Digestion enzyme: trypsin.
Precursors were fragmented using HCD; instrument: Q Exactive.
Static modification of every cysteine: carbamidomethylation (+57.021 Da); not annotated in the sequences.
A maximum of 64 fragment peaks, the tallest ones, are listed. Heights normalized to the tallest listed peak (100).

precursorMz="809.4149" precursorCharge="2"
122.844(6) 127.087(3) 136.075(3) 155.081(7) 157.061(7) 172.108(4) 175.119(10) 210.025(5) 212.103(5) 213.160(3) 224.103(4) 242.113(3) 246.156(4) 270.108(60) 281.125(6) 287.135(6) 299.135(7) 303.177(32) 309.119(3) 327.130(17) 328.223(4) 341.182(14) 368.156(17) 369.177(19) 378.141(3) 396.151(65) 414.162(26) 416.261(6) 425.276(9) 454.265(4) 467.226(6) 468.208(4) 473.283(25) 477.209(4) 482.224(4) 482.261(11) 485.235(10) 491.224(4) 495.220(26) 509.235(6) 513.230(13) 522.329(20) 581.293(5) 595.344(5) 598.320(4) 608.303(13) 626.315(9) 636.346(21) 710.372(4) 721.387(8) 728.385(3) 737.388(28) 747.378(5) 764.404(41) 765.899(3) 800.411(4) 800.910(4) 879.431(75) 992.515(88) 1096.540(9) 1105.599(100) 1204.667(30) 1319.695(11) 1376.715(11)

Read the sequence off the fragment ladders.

Converting the precursor at m/z 809.4149 (2+) to neutral mass gives 1616.815 Da.

The y ions, taken from the C-terminus, build up from water plus a proton (19.018):
y1 175.119: +156.101 = R
y2 246.156: +71.037 = A
y3 303.177: +57.021 = G
y4 416.261: +113.084 = L/I
y5 473.283: +57.022 = G
y6 636.346: +163.063 = Y
y7 764.404: +128.058 = Q
y8 879.431: +115.027 = D
y9 992.515: +113.084 = L/I
y10 1105.599: +113.084 = L/I
y11 1204.667: +99.068 = V
y12 1319.695: +115.028 = D
y13 1376.715: +57.020 = G
Intact peptide (MH+) less the final y ion: 241.11 = an unresolved gap

Reading the b ions from the N-terminus, with a proton (1.007) as the start:
b 242.113: +241.106 = an unresolved gap
b 299.135: +57.022 = G
b 414.162: +115.027 = D
b 513.230: +99.068 = V
b 626.315: +113.085 = L/I

Sequence with mass gaps: [241.106 Da]GDVLLDQYGLGAR. Leu and Ile weigh the same, so both are written L.

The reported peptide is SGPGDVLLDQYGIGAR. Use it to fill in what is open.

241.106: SGP, 241.106 by calculation
The whole peptide comes to 1616.816 Da, against 1616.815 measured.

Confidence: 0.99
Fragment ions: 127.087 int GP-CO, 136.075 imm Y, 155.081 int GP, 175.119 y1, 212.103 int GPG, 213.160 int VL, 224.103 b3-H2O, 242.113 b3, 246.156 y2, 270.108 int PGD, 281.125 b4-H2O, 299.135 b4, 303.177 y3, 327.130 int GPGD, 369.177 int PGDV, 396.151 b5-H2O, 414.162 b5, 416.261 y4, 473.283 y5, 482.261 int PGDVL, 485.235 a6, 495.220 b6-H2O, 513.230 b6, 595.344 int PGDVLL, 598.320 a7, 608.303 b7-H2O, 626.315 b7, 636.346 y6, 721.387 b8-H2O, 728.385 y14-H2O++, 737.388 y14++, 747.378 y7-NH3, 764.404 y7, 765.899 y15++, 800.411 prec-H2O++, 800.910 prec-H2O++ 13C, 879.431 y8, 992.515 y9, 1105.599 y10, 1204.667 y11, 1319.695 y12, 1376.715 y13